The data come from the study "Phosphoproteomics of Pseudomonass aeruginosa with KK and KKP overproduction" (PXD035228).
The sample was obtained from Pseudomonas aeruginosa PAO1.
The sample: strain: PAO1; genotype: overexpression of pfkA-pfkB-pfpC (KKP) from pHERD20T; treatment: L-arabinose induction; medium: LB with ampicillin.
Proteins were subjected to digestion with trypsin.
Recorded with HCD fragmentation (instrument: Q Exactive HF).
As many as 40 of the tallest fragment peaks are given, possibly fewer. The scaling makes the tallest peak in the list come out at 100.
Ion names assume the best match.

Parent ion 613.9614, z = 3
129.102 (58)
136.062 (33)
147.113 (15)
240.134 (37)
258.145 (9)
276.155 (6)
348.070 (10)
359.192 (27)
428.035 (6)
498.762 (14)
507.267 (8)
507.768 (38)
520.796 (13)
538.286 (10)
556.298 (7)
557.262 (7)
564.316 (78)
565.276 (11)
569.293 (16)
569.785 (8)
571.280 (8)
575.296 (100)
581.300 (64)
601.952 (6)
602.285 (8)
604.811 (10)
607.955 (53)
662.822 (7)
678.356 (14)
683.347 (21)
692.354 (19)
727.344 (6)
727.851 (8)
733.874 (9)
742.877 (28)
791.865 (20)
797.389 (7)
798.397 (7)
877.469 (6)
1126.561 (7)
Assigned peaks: 147.113 [y1 +K], 276.155 [y2 +E], 569.785 [y10^2+], 662.822 [y11^2+ +W], 727.344 [y12^2+ +E], 791.865 [y13^2+ +E], 258.145 [b2 +EK], 692.354 [b12^2+], 129.102 [y1-18], 520.796 [y10-98^2+], 678.356 [y12-98^2+], 742.877 [y13-98^2+], 240.134 [b2-18], 683.347 [b12-18^2+], 733.874 [b13-98^2+], 798.397 [b14-98^2+], 359.192 [a3], 581.300 [precursor-98^3+], 607.955 [precursor-18^3+], 727.851 [y12^2+ 13C]
Top hit: EKEEWAAASRPKT(ph)EK - fair; or EKEEWAAAS(ph)RPKTEK - speculative
Source protein: 5-methylphenazine-1-carboxylate 1-monooxygenase (phzS, Q9HWG9)
Organism: Pseudomonas aeruginosa
Precursor neutral mass: 1838.862 Da